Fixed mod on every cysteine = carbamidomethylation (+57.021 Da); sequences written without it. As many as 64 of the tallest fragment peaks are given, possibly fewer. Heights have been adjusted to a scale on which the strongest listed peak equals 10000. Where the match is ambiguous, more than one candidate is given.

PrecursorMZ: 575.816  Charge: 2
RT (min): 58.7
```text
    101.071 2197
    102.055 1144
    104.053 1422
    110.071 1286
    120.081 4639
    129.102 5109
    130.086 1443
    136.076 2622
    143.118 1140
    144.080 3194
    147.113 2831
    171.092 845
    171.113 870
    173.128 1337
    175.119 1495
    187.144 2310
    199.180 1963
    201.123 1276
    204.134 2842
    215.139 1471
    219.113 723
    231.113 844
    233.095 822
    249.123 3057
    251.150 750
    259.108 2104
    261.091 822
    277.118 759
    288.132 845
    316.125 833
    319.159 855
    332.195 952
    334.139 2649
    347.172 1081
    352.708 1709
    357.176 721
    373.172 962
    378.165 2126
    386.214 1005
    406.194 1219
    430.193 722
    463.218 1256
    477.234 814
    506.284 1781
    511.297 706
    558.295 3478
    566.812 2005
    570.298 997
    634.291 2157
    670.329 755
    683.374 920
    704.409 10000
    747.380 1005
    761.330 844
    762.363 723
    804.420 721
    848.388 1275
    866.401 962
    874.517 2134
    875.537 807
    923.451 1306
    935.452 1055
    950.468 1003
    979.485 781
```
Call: EFGLPFKNAK
P(correct): 99%
Other contenders: n/a
Chemical formula: C55H83N13O14
Matched intensity: 41%
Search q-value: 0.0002
Observed mass: 1149.617 Da
Order taken from the database: P5-K7, N8-A9
Peaks accounted for:
* 102.055 = a1
* 120.081 = Imm-F
* 129.102 = y1-H2O
* 130.086 = y1-NH3
* 147.113 = y1
* 201.123 = y2-NH3
* 249.123 = a2
* 259.108 = b2-H2O
* 277.118 = b2
* 316.125 = b3-H2O
* 332.195 = y3
* 334.139 = b3
* 352.708 = y6++
* 511.297 = y9++
* 566.812 = parent-H2O++
* 704.409 = y6
* 874.517 = y8

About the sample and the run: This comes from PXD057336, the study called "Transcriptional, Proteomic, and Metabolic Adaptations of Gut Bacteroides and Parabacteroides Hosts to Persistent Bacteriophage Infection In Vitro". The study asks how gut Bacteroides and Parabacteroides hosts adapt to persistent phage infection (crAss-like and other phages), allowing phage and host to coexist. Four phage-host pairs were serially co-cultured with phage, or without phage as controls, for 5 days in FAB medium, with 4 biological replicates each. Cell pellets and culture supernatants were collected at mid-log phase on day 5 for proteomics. Enzyme used for proteolysis: trypsin. The peptide ions were fragmented by HCD; the mass spectrometer was Orbitrap Exploris 480.